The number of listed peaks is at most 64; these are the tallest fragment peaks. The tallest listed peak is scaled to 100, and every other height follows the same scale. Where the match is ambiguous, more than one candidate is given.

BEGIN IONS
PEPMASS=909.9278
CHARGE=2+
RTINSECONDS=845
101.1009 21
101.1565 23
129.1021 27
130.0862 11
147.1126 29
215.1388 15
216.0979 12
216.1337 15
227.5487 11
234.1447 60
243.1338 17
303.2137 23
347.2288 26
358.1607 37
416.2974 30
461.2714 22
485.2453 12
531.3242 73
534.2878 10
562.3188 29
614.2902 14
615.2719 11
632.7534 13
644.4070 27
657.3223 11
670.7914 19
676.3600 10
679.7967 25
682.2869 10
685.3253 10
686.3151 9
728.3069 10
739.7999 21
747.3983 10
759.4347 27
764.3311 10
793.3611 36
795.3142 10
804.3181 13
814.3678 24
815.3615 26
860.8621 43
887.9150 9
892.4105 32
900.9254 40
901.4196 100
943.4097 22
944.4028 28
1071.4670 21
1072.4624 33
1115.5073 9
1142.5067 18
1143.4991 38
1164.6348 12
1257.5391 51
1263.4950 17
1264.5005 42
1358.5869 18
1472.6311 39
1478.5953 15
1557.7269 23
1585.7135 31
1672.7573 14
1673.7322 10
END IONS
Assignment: RQAEEAEEQ[Deamidated]ANTNLSK (good); else RQAEEAEEQAN[Deamidated]TNLSK (speculative)
Share of listed intensity explained: 52%
Neutral mass: 1817.841 Da
Explained peaks (top candidate): [(901.4196, "parent-NH3++"), (234.1447, "y2"), (1257.5391, "b11"), (900.9254, "parent-H2O++"), (1472.6311, "b13"), (1143.4991, "b10"), (793.3611, "b14++"), (1072.4624, "b9"), (1585.7135, "b14"), (562.3188, "y5"), (147.1126, "y1"), (129.1021, "y1-H2O"), (347.2288, "y3"), (679.7967, "b12++"), (814.3678, "b7"), (461.2714, "y4"), (943.4097, "b8"), (670.7914, "b12-H2O++"), (1358.5869, "b12"), (216.1337, "y2-H2O"), (614.2902, "b5"), (1672.7573, "b15"), (485.2453, "b4"), (216.0979, "internal-NT"), (130.0862, "y1-NH3"), (685.3253, "b6"), (747.3983, "y7"), (676.3600, "y6"), (728.3069, "b13-NH3++")]

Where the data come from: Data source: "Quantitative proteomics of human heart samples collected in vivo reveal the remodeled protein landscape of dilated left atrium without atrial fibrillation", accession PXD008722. organism=Homo sapiens. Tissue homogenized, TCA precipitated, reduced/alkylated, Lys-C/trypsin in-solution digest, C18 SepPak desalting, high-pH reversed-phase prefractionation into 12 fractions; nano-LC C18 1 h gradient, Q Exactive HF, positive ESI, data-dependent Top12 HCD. Sample conditions: material: right atrium biopsy; clinical group: mitral valve regurgitation; fraction: 5. Peptides were produced with trypsin as the protease. Frag. method: HCD.